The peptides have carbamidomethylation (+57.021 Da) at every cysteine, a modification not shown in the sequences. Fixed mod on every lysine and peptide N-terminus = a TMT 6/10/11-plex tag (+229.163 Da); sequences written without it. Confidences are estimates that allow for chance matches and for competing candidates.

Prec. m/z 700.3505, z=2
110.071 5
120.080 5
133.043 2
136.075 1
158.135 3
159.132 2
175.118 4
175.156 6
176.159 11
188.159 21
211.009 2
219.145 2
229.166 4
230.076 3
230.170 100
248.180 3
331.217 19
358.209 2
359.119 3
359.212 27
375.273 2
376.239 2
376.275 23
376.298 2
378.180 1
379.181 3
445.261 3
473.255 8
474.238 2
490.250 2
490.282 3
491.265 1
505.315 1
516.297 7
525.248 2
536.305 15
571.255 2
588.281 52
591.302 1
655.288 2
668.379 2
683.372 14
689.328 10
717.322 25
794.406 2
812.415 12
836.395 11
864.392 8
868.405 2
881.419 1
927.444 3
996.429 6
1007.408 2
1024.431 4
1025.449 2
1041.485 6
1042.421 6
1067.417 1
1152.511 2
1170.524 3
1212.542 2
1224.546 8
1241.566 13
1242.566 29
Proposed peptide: ENDEFCK
P(correct): 0.99
Molecular formula: C54[13C]8H96N12[15N]2O20S
Theoretical neutral mass: 1398.6855 Da
Precursor error: +0.7 ppm
Bonds covered: 6 of 6
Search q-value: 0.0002
Protein match: Sorbitol dehydrogenase (SORD, Q00796)
Residues: 101-107
Protein's organism: Homo sapiens
Neutral mass: 1398.686 Da
Stretches of unproven order: none
Ions assigned: imm(F) (120.080); imm(C(cam)) (133.043); internal ND (230.076); intact tag (230.170); a1 (331.217); internal NDE (359.119); b1 (359.212); y1 (376.275); a2 (445.261); b2 (473.255); y2 (536.305); b3-NH3 (571.255); b3 (588.281); y3 (683.372); a4 (689.328); b4 (717.322); y4-H2O (794.406); y4 (812.415); a5 (836.395); b5 (864.392); y5 (927.444); a6 (996.429); b6 (1024.431); y6 (1041.485)

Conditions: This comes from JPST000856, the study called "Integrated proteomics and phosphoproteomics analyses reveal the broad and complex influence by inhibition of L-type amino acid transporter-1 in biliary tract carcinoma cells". The sample derives from Homo sapiens. Conditions of this sample: strain: KKU-100; material: biliary tract cancer cells; extract: whole proteome. The sample was digested using trypsin. The experiment used Q Exactive as its mass spectrometer.